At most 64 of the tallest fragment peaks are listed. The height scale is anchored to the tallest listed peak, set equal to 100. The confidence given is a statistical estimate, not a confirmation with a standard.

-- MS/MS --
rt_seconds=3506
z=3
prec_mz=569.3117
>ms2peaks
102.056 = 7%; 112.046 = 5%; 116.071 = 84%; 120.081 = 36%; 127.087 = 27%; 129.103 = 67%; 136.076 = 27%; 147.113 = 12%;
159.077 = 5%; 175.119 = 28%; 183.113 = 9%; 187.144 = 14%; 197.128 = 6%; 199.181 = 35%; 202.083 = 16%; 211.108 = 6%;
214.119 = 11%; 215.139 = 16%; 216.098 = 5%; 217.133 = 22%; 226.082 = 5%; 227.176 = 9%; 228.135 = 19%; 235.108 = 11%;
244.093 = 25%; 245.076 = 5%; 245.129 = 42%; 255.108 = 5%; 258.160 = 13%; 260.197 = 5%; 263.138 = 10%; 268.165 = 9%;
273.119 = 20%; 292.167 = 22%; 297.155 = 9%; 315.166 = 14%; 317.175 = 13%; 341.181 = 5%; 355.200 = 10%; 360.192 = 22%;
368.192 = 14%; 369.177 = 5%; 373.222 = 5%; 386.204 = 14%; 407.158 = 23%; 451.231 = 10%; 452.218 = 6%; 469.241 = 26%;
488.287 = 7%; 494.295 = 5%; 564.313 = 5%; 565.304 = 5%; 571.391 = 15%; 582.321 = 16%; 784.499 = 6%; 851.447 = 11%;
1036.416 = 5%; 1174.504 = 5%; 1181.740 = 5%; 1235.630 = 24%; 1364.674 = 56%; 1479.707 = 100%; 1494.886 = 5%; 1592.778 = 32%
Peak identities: imm. E at 102.06 | y1 at 116.07 | imm. F at 120.08 | imm. Y at 136.08 | b2-NH3 at 211.11 | b2 at 228.14 | y2-H2O at 245.13 | internal NSA-H2O at 255.11 | y2 at 263.14 | internal NSA at 273.12 | b3-H2O at 297.16 | b3 at 315.17 | y3 at 360.19 | b4-H2O at 368.19 | b4-NH3 at 369.18 | internal KPF at 373.22 | b4 at 386.20 | internal NEY at 407.16 | y4 at 488.29 | b6-H2O at 582.32
Matches:
  INSAITIVNEYKPFP	very strong
Modifications: none
Chemical formula: C80H124N18O23
Calculated monoisotopic mass: 1704.9087 Da
Precursor mass error: +2.7 ppm
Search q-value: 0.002
Neutral mass: 1704.913 Da
Residues whose order the peaks leave open: I1-N2, I5-Y11

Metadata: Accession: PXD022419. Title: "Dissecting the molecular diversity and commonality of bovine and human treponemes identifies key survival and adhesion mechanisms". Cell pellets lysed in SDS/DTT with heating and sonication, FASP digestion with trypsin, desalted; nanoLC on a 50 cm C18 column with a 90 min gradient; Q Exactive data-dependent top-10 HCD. Experimental condition: organism: Treponema pedis; material: cell pellet. For digestion, trypsin was used. Mass spectrometer: Q Exactive.